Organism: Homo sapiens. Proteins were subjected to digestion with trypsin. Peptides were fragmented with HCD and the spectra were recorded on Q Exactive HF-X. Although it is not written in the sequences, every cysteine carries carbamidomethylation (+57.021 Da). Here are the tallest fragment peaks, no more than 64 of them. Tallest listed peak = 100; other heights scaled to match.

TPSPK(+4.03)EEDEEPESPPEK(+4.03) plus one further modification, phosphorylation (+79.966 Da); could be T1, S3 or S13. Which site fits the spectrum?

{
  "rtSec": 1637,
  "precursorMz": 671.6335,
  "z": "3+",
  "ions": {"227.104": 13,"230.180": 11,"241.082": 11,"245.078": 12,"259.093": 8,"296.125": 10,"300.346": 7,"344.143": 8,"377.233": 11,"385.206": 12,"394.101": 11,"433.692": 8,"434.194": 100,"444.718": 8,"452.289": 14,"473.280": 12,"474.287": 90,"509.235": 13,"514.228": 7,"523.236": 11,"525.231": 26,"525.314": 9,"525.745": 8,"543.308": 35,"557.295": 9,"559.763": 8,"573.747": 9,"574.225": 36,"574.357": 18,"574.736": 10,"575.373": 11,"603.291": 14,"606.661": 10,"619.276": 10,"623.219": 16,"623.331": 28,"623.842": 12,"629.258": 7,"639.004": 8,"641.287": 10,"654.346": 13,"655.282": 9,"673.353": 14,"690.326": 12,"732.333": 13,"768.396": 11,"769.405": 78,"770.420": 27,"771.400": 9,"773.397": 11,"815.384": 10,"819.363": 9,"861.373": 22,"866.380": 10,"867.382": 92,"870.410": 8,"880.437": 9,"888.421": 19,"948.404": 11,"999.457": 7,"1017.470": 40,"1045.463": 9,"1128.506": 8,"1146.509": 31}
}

Fits S13, not S3: y_7(2+) at 434.194, y_7 at 867.382 and b_9 at 1017.470. y_7(2+) at 434.194, y_7 at 867.382 and b_9 at 1017.470: consistent with S13, not with T1. The modification sits at S13, so the peptide is TPSPK(+4.03)EEDEEPES(+79.97)PPEK(+4.03).

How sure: high
Peak annotations: int. EP (227.10); int. PK(+4.03) (230.18); int. EE-H2O (241.08); int. ED (245.08); int. EE (259.09); y_3 (377.23); y_7-H3PO4(2+) (385.21); int. PES(+79.97) (394.10); y_7(2+) (434.19); b_8(2+) (444.72); y_4 (474.29); b_9(2+) (509.24); y_5-H3PO4 (543.31); int. PK(+4.03)EED (603.29); y_5 (641.29); int. PK(+4.03)EEDE (732.33); y_7-H3PO4 (769.41); b_7 (773.40); y_14-H3PO4(2+) (815.38); y_7 (867.38); b_8-H2O (870.41); b_8 (888.42); b_9-H2O (999.46); b_9 (1017.47); b_10-H2O (1128.51); b_10 (1146.51)